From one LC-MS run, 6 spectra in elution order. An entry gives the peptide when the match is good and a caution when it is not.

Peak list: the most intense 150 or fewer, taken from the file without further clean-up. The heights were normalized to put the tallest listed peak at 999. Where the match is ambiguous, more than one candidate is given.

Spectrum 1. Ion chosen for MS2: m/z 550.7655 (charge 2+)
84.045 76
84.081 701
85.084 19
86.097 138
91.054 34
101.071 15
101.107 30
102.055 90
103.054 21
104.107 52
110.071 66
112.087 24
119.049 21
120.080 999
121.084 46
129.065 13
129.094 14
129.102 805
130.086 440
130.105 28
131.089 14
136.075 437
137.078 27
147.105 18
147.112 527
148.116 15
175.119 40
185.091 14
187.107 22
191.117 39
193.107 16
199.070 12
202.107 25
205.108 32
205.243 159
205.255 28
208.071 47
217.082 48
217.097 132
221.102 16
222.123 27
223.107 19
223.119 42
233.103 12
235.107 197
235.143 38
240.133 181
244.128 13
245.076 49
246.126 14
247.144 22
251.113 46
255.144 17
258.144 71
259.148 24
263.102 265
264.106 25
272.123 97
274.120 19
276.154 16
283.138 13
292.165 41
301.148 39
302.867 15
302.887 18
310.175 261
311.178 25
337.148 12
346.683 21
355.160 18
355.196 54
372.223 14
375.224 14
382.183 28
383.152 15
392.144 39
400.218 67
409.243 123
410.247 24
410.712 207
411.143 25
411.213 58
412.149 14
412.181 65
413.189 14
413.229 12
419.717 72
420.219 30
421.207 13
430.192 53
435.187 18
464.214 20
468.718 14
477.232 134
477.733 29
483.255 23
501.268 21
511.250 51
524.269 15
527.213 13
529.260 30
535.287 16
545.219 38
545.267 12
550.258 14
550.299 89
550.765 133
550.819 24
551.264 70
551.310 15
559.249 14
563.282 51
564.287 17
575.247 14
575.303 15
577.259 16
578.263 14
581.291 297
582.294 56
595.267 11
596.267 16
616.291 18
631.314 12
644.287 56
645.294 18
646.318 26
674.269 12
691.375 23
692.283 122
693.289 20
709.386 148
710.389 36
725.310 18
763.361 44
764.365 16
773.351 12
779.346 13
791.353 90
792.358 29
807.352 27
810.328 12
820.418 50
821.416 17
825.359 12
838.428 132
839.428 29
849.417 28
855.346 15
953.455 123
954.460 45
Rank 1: FDQ[+0.9840]KGDVYK
Probability correct: 99%
Observed mass: 1099.516 Da
Residues whose order the peaks leave open: none
Peak annotations: 84.081: Imm-K-NH3; 85.084: Imm-K-NH3 isotope; 101.107: Imm-K; 120.080: Imm-F; 121.084: Imm-F isotope; 129.102: y1-H2O; 130.086: y1-NH3; 130.105: y1-H2O isotope; 131.089: y1-NH3 isotope; 136.075: Imm-Y; 137.078: Imm-Y isotope; 147.112: y1; 148.116: y1 isotope; 217.082: int. DQ[+0.9840]-CO; 235.107: a2; 245.076: int. DQ[+0.9840]; 258.144: int. Q[+0.9840]K; 259.148: int. Q[+0.9840]K isotope; 263.102: b2; 264.106: b2 isotope; 272.123: int. GDV; 292.165: y2-H2O; 301.148: int. KGD; 310.175: y2; 311.178: y2 isotope; 346.683: y6-NH3 2+; 355.196: y6 2+; 392.144: b3; 400.218: int. KGDV; 409.243: y3; 410.247: y3 isotope; 410.712: y7-H2O 2+; 411.213: y7-H2O 2+ isotope; 419.717: y7 2+; 420.219: y7 2+ isotope; 430.192: int. DQ[+0.9840]KG; 435.187: int. GDVY; 468.718: y8-NH3 2+; 477.232: y8 2+; 477.733: y8 2+ isotope; 524.269: y4; 550.765: precursor 2+; 551.264: precursor 2+ isotope; 559.249: b5-H2O; 563.282: y5-H2O; 564.287: y5-H2O isotope; 577.259: b5; 581.291: y5; 582.294: y5 isotope; 674.269: b6-H2O; 691.375: y6-H2O; 692.283: b6; 693.289: b6 isotope; 709.386: y6; 710.389: y6 isotope; 763.361: a7; 764.365: a7 isotope; 773.351: b7-H2O; 791.353: b7; 792.358: b7 isotope; 820.418: y7-H2O; 821.416: y7-H2O isotope; 838.428: y7; 839.428: y7 isotope; 953.455: y8; 954.460: y8 isotope

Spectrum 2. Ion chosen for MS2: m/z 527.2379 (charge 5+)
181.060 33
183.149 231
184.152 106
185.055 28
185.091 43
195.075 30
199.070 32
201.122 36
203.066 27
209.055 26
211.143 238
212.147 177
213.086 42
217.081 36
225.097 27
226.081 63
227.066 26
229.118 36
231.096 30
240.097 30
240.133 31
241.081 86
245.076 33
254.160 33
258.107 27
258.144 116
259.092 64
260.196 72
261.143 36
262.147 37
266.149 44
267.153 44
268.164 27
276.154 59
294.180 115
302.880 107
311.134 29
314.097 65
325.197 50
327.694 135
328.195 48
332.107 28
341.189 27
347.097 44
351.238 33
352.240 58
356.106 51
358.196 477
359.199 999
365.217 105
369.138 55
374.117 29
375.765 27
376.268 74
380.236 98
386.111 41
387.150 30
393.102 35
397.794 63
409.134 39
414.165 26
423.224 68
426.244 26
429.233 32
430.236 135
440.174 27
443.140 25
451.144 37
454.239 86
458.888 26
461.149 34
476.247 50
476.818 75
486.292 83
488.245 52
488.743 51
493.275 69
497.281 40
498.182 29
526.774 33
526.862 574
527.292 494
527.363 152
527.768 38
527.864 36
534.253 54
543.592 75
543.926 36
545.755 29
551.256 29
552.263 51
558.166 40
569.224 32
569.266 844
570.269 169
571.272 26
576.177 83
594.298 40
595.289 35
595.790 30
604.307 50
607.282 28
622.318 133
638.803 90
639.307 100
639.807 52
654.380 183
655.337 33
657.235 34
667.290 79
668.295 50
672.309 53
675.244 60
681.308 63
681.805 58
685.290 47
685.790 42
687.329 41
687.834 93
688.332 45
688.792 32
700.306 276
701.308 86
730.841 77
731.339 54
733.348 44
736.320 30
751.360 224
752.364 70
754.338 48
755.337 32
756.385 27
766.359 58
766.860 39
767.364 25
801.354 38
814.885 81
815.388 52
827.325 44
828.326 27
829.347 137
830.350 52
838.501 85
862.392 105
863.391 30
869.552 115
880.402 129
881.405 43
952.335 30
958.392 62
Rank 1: DSEEDVVETPAVSHDEHTHQ[+0.9840]EIK
Probability correct: 90%
Observed mass: 2631.153 Da
Residues whose order the peaks leave open: D1-S2, V7-T9, S13-H14, D15-H17, H19-E21, I22-K23
Peak annotations: 185.055: b2-H2O; 203.066: b2; 240.133: int. AVS-H2O; 258.144: int. AVS; 260.196: y2; 268.164: int. PAV; 314.097: b3-H2O; 332.107: b3; 356.106: int. EED-H2O; 374.117: int. EED; 429.233: int. VVET; 443.140: b4-H2O; 461.149: b4; 543.592: y14 3+; 543.926: y14 3+ isotope; 558.166: b5-H2O; 569.266: y9 2+; 576.177: b5; 607.282: int. PAVSHD; 655.337: y5; 657.235: b6-H2O; 675.244: b6; 681.308: y11 2+; 681.805: y11 2+ isotope; 730.841: y12 2+; 731.339: y12 2+ isotope; 756.385: y6; 766.359: y13 2+; 766.860: y13 2+ isotope; 767.364: y13 2+ 2nd isotope; 814.885: y14 2+; 815.388: y14 2+ isotope

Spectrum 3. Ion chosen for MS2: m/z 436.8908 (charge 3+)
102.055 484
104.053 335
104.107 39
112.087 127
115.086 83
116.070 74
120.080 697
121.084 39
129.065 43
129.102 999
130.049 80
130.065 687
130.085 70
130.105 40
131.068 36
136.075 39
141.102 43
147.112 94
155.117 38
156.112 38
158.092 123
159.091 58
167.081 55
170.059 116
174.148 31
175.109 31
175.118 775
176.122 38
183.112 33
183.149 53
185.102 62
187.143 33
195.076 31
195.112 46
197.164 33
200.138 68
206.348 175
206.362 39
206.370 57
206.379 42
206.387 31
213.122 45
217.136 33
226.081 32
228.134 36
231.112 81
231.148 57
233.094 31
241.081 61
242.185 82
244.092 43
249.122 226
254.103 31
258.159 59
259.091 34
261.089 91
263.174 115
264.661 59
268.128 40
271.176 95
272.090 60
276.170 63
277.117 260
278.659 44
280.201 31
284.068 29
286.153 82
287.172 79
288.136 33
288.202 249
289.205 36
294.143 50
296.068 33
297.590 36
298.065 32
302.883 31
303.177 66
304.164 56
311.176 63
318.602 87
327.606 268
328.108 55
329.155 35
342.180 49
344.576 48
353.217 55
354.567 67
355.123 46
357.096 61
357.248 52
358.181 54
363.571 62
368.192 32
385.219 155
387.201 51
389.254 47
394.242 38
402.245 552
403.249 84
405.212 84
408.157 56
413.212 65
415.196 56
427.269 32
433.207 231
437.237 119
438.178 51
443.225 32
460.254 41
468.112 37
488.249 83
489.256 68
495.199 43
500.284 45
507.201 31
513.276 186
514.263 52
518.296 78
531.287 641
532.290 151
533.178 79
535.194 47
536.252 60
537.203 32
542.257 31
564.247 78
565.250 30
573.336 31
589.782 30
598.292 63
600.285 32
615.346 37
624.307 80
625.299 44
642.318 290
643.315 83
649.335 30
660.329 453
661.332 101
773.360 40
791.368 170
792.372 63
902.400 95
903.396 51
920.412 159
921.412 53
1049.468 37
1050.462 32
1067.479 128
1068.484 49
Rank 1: IKFEMEQ[+0.9840]NLR
Probability correct: 99%
Observed mass: 1307.651 Da
Residues whose order the peaks leave open: none
Peak annotations: 102.055: Imm-E; 104.053: Imm-M; 112.087: Imm-R-NH3; 120.080: Imm-F; 121.084: Imm-F isotope; 158.092: y1-NH3; 175.118: y1; 176.122: y1 isotope; 200.138: int. NL-CO; 228.134: int. NL; 233.094: int. EM-CO; 241.081: int. EQ[+0.9840]-H2O; 242.185: b2; 244.092: int. Q[+0.9840]N; 249.122: int. FE-CO; 259.091: int. EQ[+0.9840]; 261.089: int. EM; 271.176: y2-NH3; 276.170: int. KF; 277.117: int. FE; 288.202: y2; 289.205: y2 isotope; 385.219: y3-NH3; 387.201: int. KFE-H2O; 389.254: b3; 402.245: y3; 403.249: y3 isotope; 405.212: int. KFE; 408.157: int. FEM; 500.284: b4-H2O; 513.276: y4-H2O; 514.263: y4-NH3; 518.296: b4; 531.287: y4; 532.290: y4 isotope; 536.252: int. KFEM; 537.203: int. FEME; 589.782: y9-NH3 2+; 598.292: y9 2+; 642.318: y5-H2O; 649.335: b5; 660.329: y5; 661.332: y5 isotope; 773.360: y6-H2O; 791.368: y6; 792.372: y6 isotope; 902.400: y7-H2O; 903.396: y7-H2O isotope; 920.412: y7; 921.412: y7 isotope; 1049.468: y8-H2O; 1050.462: y8-H2O isotope; 1067.479: y8; 1068.484: y8 isotope

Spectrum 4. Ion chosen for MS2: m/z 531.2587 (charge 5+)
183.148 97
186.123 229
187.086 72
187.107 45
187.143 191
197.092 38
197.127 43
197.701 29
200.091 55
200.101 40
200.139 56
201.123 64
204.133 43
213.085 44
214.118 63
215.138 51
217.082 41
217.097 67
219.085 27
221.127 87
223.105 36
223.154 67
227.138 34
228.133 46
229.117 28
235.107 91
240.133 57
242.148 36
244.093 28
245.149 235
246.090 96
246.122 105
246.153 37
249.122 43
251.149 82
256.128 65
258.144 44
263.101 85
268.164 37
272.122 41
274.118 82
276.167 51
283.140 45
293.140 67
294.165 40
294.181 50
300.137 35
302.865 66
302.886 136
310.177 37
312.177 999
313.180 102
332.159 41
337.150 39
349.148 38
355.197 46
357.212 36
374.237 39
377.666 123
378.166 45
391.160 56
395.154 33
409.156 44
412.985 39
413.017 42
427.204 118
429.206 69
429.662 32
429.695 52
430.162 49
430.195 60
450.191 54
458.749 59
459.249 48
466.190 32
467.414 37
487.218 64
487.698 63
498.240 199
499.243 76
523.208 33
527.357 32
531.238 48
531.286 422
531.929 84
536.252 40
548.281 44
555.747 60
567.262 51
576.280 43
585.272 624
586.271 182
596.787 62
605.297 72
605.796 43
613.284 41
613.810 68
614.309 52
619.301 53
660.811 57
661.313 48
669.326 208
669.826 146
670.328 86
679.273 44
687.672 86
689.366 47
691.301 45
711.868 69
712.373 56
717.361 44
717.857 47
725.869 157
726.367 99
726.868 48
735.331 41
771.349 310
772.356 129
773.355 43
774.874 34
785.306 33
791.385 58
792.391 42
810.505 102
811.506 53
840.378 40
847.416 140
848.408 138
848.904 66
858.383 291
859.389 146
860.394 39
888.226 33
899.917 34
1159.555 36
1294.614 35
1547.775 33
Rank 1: FDQKGDVYK[+57.0215]AQIMNVSWSADHR
Probability correct: 70%
Observed mass: 2651.257 Da
Peak annotations: 186.123: int. KG; 187.107: int. VS; 200.101: int. AQ; 214.118: int. NV; 235.107: a2; 242.148: int. QI; 244.093: int. DQ; 246.090: int. MN; 246.122: int. SW-CO; 263.101: b2; 272.122: int. GDV; 274.118: int. SW; 293.140: y5 2+; 294.165: y2-H2O; 312.177: y2; 313.180: y2 isotope; 337.150: b6-H2O 2+; 377.666: y6-NH3 2+; 378.166: int. DVY; 391.160: b3; 427.204: y3; 429.206: int. DQKG; 429.695: y7 2+; 498.240: y4; 499.243: y4 isotope; 536.252: y9 2+; 548.281: a5; 567.262: y5-H2O; 576.280: b5; 585.272: y5; 586.271: y5 isotope; 596.787: b10-NH3 2+; 605.297: b10 2+; 605.796: b10 2+ isotope; 660.811: b11-NH3 2+; 661.313: b11-NH3 2+ isotope; 669.326: b11 2+; 669.826: b11 2+ isotope; 670.328: b11 2+ 2nd isotope; 691.301: b6; 717.361: b12-NH3 2+; 717.857: b12-NH3 2+ isotope; 725.869: b12 2+; 726.367: b12 2+ isotope; 726.868: b12 2+ 2nd isotope; 771.349: y6; 772.356: y6 isotope; 773.355: y6 2nd isotope; 791.385: b13 2+; 840.378: y7-H2O; 848.408: b14 2+; 848.904: b14 2+ isotope; 858.383: y7; 859.389: y7 isotope; 860.394: y7 2nd isotope

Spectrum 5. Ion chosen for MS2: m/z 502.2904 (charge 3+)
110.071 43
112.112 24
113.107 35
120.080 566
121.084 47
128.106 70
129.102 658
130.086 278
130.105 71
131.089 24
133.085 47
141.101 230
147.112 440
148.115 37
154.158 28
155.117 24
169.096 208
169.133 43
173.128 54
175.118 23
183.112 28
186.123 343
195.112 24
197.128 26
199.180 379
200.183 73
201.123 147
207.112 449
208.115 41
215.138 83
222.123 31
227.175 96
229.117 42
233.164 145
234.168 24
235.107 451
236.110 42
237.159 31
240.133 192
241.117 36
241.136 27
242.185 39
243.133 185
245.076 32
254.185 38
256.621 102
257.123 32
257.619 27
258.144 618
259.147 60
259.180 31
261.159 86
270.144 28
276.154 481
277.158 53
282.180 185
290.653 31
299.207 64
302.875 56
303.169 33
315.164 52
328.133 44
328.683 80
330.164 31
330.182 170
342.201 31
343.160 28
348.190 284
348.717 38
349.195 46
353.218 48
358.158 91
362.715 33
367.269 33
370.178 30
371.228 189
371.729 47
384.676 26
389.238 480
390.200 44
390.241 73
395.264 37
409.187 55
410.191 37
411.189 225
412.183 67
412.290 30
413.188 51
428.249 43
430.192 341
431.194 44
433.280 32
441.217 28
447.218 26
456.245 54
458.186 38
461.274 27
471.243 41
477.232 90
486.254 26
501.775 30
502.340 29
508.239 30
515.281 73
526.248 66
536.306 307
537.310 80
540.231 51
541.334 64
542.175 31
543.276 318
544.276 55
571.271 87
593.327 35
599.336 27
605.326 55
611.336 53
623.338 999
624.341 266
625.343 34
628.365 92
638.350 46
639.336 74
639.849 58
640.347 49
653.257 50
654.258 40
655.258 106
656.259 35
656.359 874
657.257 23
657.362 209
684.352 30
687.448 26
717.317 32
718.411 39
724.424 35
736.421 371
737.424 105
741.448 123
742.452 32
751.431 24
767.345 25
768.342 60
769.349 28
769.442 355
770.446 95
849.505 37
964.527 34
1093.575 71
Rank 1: ILK[+57.0215]EDILSFLEK
Probability correct: 90%
Observed mass: 1503.849 Da
Residues whose order the peaks leave open: none
Peak annotations: 120.080: Imm-F; 121.084: Imm-F isotope; 129.102: y1-H2O; 130.086: y1-NH3; 130.105: y1-H2O isotope; 131.089: y1-NH3 isotope; 147.112: y1; 148.115: y1 isotope; 173.128: int. LS-CO; 183.112: int. LS-H2O; 199.180: a2; 200.183: a2 isotope; 201.123: int. LS; 207.112: int. SF-CO; 208.115: int. SF-CO isotope; 215.138: int. LE-CO; 227.175: b2; 229.117: int. DI; 233.164: int. FL-CO; 234.168: int. FL-CO isotope; 235.107: int. SF; 236.110: int. SF isotope; 243.133: int. LE; 245.076: int. ED; 258.144: y2-H2O; 259.147: y2-H2O isotope; 261.159: int. FL; 276.154: y2; 277.158: y2 isotope; 299.207: int. LK[+57.0215]; 303.169: y5-H2O 2+; 315.164: int. K[+57.0215]E; 328.683: b5 2+; 330.182: int. LSF-H2O; 342.201: int. DIL; 348.190: int. LSF; 349.195: int. LSF isotope; 358.158: int. EDI; 371.228: y3-H2O; 389.238: y3; 390.200: int. FLE; 390.241: y3 isotope; 395.264: b3-NH3; 412.183: int. K[+57.0215]ED-H2O; 412.290: b3; 428.249: int. LK[+57.0215]E; 430.192: int. K[+57.0215]ED; 431.194: int. K[+57.0215]ED isotope; 461.274: int. ILSF; 471.243: int. EDIL; 477.232: int. SFLE; 536.306: y4; 537.310: y4 isotope; 541.334: b4; 543.276: int. LK[+57.0215]ED; 544.276: int. LK[+57.0215]ED isotope; 605.326: y5-H2O; 623.338: y5; 624.341: y5 isotope; 625.343: y5 2nd isotope; 628.365: a5; 638.350: b5-H2O; 639.336: b5-NH3; 639.849: y10 2+; 640.347: y10 2+ isotope; 656.359: b5; 657.362: b5 isotope; 718.411: y6-H2O; 736.421: y6; 737.424: y6 isotope; 741.448: a6; 742.452: a6 isotope; 751.431: b6-H2O; 769.442: b6; 770.446: b6 isotope; 849.505: y7; 964.527: y8; 1093.575: y9

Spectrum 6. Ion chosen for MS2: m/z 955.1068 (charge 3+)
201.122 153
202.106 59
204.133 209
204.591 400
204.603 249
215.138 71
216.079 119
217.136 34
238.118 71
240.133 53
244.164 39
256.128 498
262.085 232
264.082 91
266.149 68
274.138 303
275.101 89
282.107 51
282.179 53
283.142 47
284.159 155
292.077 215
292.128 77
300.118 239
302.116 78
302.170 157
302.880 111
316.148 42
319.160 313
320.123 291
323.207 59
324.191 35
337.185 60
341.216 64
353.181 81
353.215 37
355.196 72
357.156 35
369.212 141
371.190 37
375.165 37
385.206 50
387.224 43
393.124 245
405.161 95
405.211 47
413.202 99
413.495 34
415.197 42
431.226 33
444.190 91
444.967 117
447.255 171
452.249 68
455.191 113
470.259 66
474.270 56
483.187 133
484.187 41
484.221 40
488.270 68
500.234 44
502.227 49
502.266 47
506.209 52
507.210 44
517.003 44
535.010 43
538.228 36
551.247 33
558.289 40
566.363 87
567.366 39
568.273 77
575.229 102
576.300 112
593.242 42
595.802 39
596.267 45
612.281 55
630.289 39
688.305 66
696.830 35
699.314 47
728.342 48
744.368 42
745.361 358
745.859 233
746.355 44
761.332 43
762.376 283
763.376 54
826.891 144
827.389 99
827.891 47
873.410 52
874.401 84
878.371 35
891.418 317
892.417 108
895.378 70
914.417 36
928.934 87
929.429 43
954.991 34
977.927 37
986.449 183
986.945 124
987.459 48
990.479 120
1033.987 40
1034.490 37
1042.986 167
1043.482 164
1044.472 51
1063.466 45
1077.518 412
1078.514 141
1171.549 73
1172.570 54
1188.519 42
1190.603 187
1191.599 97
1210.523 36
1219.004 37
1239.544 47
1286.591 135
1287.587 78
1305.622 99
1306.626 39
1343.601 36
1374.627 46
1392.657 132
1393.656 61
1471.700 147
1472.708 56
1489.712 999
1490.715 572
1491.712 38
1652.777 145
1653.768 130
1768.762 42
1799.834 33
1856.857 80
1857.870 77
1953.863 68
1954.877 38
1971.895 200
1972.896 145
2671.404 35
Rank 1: SVSLTC[+57.0215]MIN[+0.9840]GFYPSDISVEWEKN[+0.9840]GK
Probability correct: 99%
Observed mass: 2862.299 Da
Residues whose order the peaks leave open: S1-S3, C6-M7, G24-K25
Peak annotations: 201.122: int. SL; 204.133: y2; 215.138: int. LT; 256.128: b3-H2O; 262.085: int. TC[+57.0215]; 264.082: int. C[+57.0215]M-CO; 274.138: b3; 282.107: int. PSD-H2O; 284.159: int. SLT-H2O; 292.077: int. C[+57.0215]M; 300.118: int. PSD; 302.170: int. SLT; 316.148: int. SDI; 319.160: y3; 320.123: int. N[+0.9840]GF; 369.212: b4-H2O; 387.224: b4; 393.124: int. TC[+57.0215]M; 405.161: int. C[+57.0215]MI; 413.202: int. PSDI; 415.197: int. VEW; 447.255: y4; 470.259: b5-H2O; 483.187: int. N[+0.9840]GFY; 484.187: int. N[+0.9840]GFY isotope; 488.270: b5; 500.234: int. PSDIS; 502.227: int. SVEW; 506.209: int. LTC[+57.0215]M; 558.289: y5-H2O; 576.300: y5; 595.802: y10 2+; 630.289: b6-H2O; 696.830: y12 2+; 744.368: y6-H2O; 745.361: y13 2+; 745.859: y13 2+ isotope; 746.355: y13 2+ 2nd isotope; 761.332: b7-H2O; 762.376: y6; 763.376: y6 isotope; 826.891: y14 2+; 827.389: y14 2+ isotope; 827.891: y14 2+ 2nd isotope; 873.410: y7-H2O; 891.418: y7; 892.417: y7 isotope; 928.934: y16 2+; 929.429: y16 2+ isotope; 977.927: y17-NH3 2+; 986.449: y17 2+; 986.945: y17 2+ isotope; 990.479: y8; 1033.987: y18-H2O 2+; 1034.490: y18-H2O 2+ isotope; 1042.986: y18 2+; 1043.482: y18 2+ isotope; 1077.518: y9; 1078.514: y9 isotope; 1188.519: y20 2+; 1190.603: y10; 1191.599: y10 isotope; 1286.591: y22-H2O 2+; 1305.622: y11; 1306.626: y11 isotope; 1392.657: y12; 1393.656: y12 isotope; 1471.700: y13-H2O; 1472.708: y13-H2O isotope; 1489.712: y13; 1490.715: y13 isotope; 1491.712: y13 2nd isotope; 1652.777: y14; 1653.768: y14 isotope; 1799.834: y15; 1856.857: y16; 1857.870: y16 isotope; 1953.863: y17-H2O; 1954.877: y17-H2O isotope; 1971.895: y17; 1972.896: y17 isotope

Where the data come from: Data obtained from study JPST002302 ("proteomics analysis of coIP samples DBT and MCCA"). Sample: Mus musculus. The sample: treatment: anti-DBT antibody pull-down. enzyme=trypsin. Precursors were fragmented using HCD; instrument: Q Exactive.